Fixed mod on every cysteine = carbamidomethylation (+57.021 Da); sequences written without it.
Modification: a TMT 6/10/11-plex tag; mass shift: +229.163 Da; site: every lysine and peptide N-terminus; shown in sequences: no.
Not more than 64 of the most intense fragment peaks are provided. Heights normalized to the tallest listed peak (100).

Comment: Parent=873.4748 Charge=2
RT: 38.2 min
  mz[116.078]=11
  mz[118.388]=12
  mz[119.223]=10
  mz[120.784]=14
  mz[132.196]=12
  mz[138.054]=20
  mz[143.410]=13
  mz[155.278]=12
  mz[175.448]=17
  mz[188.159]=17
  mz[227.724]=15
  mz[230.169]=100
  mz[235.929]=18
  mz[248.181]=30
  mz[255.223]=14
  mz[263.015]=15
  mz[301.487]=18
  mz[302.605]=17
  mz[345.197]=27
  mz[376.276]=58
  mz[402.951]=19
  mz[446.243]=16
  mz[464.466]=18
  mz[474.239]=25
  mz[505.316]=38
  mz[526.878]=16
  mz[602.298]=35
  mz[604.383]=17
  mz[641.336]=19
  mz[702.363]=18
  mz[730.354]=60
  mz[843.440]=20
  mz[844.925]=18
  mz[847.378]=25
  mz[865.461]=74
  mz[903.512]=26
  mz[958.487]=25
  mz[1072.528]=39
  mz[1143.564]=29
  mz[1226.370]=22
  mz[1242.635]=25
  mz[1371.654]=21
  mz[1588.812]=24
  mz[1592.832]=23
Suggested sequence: DEQQINNAVEK
Confidence: very high
Lower-ranked matches: none
Modifications: only the fixed ones | Chemical formula: C68[13C]8H126N18[15N]2O26 | Monoisotopic mass: 1744.9361 Da | Matched intensity: 40% | Bond coverage: 8 of 10 | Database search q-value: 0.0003 | Protein match: Hydroxysteroid dehydrogenase-like protein 2 (HSDL2, A0ABI7WWQ2) | Species: Felis catus | Neutral mass: 1744.935 Da | Order taken from the database: N6-A8
Peak annotations: 230.169: tag ion; 730.354: b4; 376.276: y1; 505.316: y2; 602.298: b3; 345.197: b1; 903.512: y6; 474.239: b2; 843.440: b5; 702.363: a4; 604.383: y3; 446.243: a2

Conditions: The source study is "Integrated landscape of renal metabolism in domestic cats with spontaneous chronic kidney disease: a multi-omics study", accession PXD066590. Sample organism: Felis catus. Sample conditions: material: kidney cortex. Protein digestion was performed with trypsin. The data come from Orbitrap Fusion Lumos.